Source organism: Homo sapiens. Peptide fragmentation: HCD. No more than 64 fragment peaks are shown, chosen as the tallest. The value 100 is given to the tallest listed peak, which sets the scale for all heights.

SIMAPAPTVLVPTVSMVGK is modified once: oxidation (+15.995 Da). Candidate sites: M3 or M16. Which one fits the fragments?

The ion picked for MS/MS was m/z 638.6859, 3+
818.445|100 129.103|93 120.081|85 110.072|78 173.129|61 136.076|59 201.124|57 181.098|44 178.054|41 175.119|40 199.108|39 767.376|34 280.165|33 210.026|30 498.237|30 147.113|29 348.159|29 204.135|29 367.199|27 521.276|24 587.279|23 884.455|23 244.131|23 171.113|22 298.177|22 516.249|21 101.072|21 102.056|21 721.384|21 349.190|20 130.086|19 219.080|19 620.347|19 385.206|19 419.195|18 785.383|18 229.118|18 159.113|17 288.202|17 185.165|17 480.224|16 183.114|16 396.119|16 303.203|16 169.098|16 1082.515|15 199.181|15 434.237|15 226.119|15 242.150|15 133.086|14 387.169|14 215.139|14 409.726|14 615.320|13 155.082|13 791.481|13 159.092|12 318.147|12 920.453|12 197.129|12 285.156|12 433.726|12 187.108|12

Ion evidence (b3 at 348.159, y5 at 521.276 and y8 at 818.445) fits M3, not M16. Site = M3; peptide = SIM(ox)APAPTVLVPTVSMVGK.

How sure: secure, 99%
Ion assignments: 129.103 y1-H2O, 130.086 y1-NH3, 147.113 y1, 173.129 a2, 183.114 b2-H2O, 187.108 y2-NH3, 201.124 b2, 204.135 y2, 280.165 PTV-H2O internal, 298.177 PTV internal, 303.203 y3, 318.147 VSM internal, 348.159 b3, 367.199 PAPT internal, 385.206 PTVS internal, 387.169 M(ox)APA internal, 409.726 y8++, 419.195 b4, 498.237 b5-H2O, 516.249 b5, 521.276 y5, 615.320 PTVSMV internal, 620.347 y6, 721.384 b8-CH4SO, 767.376 b8-H2O, 785.383 b8, 818.445 y8, 884.455 b9